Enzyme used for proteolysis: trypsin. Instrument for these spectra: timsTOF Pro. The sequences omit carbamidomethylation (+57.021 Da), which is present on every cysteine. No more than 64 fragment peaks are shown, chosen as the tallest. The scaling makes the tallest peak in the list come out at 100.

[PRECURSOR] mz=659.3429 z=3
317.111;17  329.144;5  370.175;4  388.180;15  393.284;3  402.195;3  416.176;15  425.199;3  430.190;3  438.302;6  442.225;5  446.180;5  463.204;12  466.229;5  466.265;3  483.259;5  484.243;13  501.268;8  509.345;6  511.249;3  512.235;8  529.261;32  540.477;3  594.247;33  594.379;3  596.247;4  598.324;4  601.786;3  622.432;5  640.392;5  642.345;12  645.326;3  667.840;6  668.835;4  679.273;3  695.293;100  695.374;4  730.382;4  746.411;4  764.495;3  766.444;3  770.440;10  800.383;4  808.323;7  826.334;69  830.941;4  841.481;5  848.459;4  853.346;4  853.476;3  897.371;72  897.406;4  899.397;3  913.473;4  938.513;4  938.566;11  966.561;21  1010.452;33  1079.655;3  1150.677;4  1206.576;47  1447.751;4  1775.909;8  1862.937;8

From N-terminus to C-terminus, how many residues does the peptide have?
Number of residues: 17.

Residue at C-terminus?
R (arginine).

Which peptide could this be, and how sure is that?
  LSDNVLKPVIAMTMCQR - very strong

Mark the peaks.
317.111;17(internal SDN)  329.144;5(internal DNV)  370.175;4(none)  388.180;15(none)  393.284;3(none)  402.195;3(a4)  416.176;15(internal SDNV)  425.199;3(none)  430.190;3(b4)  438.302;6(none)  442.225;5(none)  446.180;5(y3-NH3)  463.204;12(y3)  466.229;5(none)  466.265;3(none)  483.259;5(none)  484.243;13(none)  501.268;8(a5)  509.345;6(none)  511.249;3(b5-H2O)  512.235;8(b5-NH3)  529.261;32(b5)  540.477;3(none)  594.247;33(y4)  594.379;3(none)  596.247;4(none)  598.324;4(none)  601.786;3(none)  622.432;5(none)  640.392;5(none)  642.345;12(b6)  645.326;3(none)  667.840;6(y11++)  668.835;4(none)  679.273;3(none)  695.293;100(y5)  695.374;4(none)  730.382;4(none)  746.411;4(none)  764.495;3(none)  766.444;3(none)  770.440;10(b7)  800.383;4(none)  808.323;7(y6-H2O)  826.334;69(y6)  830.941;4(y14++)  841.481;5(none)  848.459;4(none)  853.346;4(none)  853.476;3(none)  897.371;72(y7)  897.406;4(none)  899.397;3(none)  913.473;4(none)  938.513;4(none)  938.566;11(a9)  966.561;21(b9)  1010.452;33(y8)  1079.655;3(b10)  1150.677;4(b11)  1206.576;47(y10)  1447.751;4(y12)  1775.909;8(y15)  1862.937;8(y16)